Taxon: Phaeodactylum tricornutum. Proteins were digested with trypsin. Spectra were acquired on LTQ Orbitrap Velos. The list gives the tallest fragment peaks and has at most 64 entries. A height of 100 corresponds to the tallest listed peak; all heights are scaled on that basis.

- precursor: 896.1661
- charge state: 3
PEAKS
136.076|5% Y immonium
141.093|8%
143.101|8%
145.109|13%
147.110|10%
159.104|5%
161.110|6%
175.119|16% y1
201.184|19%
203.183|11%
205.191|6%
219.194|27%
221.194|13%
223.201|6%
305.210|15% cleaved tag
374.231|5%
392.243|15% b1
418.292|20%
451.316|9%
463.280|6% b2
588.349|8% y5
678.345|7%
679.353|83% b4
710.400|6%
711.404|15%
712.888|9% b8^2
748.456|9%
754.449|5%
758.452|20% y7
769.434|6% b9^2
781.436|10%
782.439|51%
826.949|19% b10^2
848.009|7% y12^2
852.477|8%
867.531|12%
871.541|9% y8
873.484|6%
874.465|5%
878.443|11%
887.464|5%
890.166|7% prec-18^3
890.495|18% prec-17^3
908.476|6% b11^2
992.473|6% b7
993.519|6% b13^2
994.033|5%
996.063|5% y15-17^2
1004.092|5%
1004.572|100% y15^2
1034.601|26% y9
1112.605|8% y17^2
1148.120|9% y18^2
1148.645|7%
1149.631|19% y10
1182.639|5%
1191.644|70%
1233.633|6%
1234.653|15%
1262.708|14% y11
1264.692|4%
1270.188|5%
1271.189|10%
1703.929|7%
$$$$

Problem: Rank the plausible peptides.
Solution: [iTRAQ8plex]-SATDPSEK[iTRAQ8plex]IDYLGLATLQR
Confidence: 0.99

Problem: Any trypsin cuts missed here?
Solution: Missed sites: 1, after K8.

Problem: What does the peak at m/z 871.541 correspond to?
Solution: m/z 871.541 is due to y8, that is, the last 8 residues (LGLATLQR), charge 1+.

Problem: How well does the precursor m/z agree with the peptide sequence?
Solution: The calculated m/z is 896.1672, so the error is -1.3 ppm.

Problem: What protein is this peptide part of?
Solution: SEC7 domain-containing protein (PTTT1_LOCUS9206, A0A8J9T0E8), residues 830 to 848.